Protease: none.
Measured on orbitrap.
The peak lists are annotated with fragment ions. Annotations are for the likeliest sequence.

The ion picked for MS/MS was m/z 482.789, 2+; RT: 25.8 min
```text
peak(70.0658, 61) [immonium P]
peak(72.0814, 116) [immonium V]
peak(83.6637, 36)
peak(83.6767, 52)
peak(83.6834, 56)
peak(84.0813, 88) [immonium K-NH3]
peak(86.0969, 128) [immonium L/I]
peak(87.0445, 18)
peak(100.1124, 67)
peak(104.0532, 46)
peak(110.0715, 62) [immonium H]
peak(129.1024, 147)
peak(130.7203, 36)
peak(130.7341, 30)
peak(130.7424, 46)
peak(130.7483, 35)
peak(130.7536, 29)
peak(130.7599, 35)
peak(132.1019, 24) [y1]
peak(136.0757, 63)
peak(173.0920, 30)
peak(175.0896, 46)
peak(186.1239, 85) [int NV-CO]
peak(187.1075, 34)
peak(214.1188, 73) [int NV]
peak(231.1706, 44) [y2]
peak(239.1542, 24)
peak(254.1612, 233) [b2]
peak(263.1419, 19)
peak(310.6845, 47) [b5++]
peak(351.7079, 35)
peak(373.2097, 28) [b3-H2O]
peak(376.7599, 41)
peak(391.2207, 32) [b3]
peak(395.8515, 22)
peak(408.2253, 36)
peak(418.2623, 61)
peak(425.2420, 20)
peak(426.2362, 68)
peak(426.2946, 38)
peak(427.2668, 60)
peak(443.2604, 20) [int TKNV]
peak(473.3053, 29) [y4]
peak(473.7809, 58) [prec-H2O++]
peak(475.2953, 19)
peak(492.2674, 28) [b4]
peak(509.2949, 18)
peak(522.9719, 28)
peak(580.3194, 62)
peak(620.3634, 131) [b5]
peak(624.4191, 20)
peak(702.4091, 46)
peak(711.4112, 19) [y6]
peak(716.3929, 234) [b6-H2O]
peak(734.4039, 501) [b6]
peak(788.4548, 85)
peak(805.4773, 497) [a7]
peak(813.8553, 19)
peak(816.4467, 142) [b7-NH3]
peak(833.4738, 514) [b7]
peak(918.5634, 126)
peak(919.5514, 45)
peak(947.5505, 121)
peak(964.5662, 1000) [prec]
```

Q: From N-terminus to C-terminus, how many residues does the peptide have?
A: 8 residues.

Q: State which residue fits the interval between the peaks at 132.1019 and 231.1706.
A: The spacing of 99.0687 matches valine (V), whose residue mass is 99.0684.

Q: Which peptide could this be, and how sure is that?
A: RPHTKNVL
Probability correct: 0.99

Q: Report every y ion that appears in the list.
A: y1, y2, y4 and y6.

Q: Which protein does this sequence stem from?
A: Transformation/transcription domain-associated protein (TRRAP, Q9Y4A5), residues 107 to 114.